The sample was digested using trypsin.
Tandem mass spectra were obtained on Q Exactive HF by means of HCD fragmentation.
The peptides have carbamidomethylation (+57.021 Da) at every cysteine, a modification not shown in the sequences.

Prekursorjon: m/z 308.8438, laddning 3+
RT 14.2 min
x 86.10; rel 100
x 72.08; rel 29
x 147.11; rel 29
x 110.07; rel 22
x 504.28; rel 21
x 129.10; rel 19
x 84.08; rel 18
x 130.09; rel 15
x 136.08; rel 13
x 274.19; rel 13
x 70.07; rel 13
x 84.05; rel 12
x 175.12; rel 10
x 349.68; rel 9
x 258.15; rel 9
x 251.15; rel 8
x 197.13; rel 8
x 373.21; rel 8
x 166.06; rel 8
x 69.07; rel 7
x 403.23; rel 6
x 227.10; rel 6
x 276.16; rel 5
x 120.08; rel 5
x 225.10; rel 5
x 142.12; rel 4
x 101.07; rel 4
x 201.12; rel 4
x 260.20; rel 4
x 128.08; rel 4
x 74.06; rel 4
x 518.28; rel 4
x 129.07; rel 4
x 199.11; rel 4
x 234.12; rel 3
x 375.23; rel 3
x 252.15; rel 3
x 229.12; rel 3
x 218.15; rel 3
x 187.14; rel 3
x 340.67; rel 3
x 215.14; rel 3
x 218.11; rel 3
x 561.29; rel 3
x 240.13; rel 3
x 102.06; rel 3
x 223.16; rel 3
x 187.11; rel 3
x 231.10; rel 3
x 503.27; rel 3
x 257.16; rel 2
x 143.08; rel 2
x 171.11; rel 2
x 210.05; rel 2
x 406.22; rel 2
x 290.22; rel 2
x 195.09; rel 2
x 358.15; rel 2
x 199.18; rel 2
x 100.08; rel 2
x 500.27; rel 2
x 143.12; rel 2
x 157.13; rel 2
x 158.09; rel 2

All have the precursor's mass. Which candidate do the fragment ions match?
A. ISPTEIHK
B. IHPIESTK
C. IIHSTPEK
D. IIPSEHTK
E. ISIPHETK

Answer: C

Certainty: 99%
Fragment annotation: 147.11 -> y1+, 74.06 -> y1++, 276.16 -> y2+, 373.21 -> y3+, 187.11 -> y3++, 561.29 -> y5+, 349.68 -> y6++, 406.22 -> y7++, 129.10 -> y1-H2O+, 130.09 -> y1-NH3+, 258.15 -> y2-H2O+, 229.12 -> y4-NH3++, 340.67 -> y6-H2O++, 199.18 -> a2+, 171.11 -> int(TP-CO), 199.11 -> int(TP), 223.16 -> int(IH-CO), 225.10 -> int(HS), 227.10 -> int(PE), 251.15 -> int(IH), 70.07 -> imm P, 84.05 -> imm E-H2O, 84.08 -> imm K-NH3, 86.10 -> imm L/I, 102.06 -> imm E, 110.07 -> imm H